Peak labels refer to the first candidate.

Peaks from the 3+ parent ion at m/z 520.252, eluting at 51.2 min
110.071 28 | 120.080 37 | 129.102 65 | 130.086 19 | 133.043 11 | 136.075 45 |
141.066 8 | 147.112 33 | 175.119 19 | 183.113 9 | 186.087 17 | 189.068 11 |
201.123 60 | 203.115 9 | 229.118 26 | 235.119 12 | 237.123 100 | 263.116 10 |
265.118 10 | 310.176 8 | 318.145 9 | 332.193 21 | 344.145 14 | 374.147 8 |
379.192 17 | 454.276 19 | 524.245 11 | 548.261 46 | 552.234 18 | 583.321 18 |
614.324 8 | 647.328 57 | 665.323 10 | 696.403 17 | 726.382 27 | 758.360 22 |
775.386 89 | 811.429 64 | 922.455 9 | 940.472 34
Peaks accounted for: 147.112 (y1 +K) | 332.193 (y3 +AN) | 548.261 (y5 +TD) | 614.324 (b7) | 129.102 (y1-H2O) | 130.086 (y1-NH3) | 235.119 (b5-NH3²⁺) | 120.080 (immonium F) | 136.075 (immonium Y)
Candidate: KTGQAAGFSYTDANK (prob. 0.90)
Mods: none
Theoretical neutral mass: 1557.7423 Da
Matched intensity: 27%
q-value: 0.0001
Source protein: Cytochrome c, somatic (Cycs, P62897)
Protein's organism: Mus musculus
Observed mass: 1557.734 Da
Order taken from the database: K1-G7, F8-Y10, T11-D12, A13-N14
Likely interfering peptide: VEDLEGHIK (2+, m/z 520.27): 229.118 (b2) | 344.145 (b3) | 454.276 (y4) | 583.321 (y5) | 696.403 (y6) | 811.429 (y7) | 940.472 (y8)

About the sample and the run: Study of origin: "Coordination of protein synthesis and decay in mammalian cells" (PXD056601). The sample originates from Mus musculus. Enzyme: trypsin. Which instrument and fragmentation? Orbitrap Exploris 480 and HCD.